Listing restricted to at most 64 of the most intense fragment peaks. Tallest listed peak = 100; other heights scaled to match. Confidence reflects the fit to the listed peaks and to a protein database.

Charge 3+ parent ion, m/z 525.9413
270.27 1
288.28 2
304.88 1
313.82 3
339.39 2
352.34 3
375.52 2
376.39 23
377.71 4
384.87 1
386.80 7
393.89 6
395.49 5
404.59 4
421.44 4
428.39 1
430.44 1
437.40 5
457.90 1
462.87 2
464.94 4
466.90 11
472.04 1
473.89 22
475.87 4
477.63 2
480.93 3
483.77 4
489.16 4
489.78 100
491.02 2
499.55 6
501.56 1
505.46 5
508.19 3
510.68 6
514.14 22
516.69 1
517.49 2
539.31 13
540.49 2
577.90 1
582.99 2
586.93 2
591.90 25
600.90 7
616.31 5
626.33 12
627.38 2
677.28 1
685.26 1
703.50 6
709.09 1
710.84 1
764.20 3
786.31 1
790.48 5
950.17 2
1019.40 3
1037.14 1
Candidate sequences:
1. (tmt)-TDGLSSC(cam)SYK(tmt) | 99%
Mods: a TMT 6/10/11-plex tag on the N-terminus, carbamidomethylation on C7 and a TMT 6/10/11-plex tag on K10; Formula: C61[13C]8H112N14[15N]2O23S; Calculated monoisotopic mass: 1574.8016 Da; Cleavages seen: 6 of 9; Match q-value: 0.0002; Protein: Beta-1,4-galactosyltransferase 4 (B4GALT4, O60513); Residues whose order the peaks leave open: T1-L4
Fragment annotation: 313.82 y3(2+) | 352.34 b5(2+) | 376.39 y1 | 393.89 y4(2+) | 437.40 y5(2+) | 466.90 b7-H2O(2+) | 475.87 b7(2+) | 480.93 y6(2+) | 539.31 y2 | 540.49 y2 M+1 | 591.90 b9-H2O(2+) | 600.90 b9(2+) | 616.31 b4 | 626.33 y3 | 627.38 y3 M+1 | 703.50 b5 | 790.48 b6

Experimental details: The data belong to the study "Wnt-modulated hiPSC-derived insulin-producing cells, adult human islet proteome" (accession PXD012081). Species sampled: Homo sapiens. Experimental condition: run type: fraction series; material: hiPSC-derived pancreatic endocrine cells and adult pancreatic islets (mixed in TMT pool); extract: basic pH reversed-phase peptide fraction. Cleaved with trypsin. The instrument was Orbitrap Fusion, and the fragmentation method was CID. Expect fragment mass errors of up to 0.5 m/z.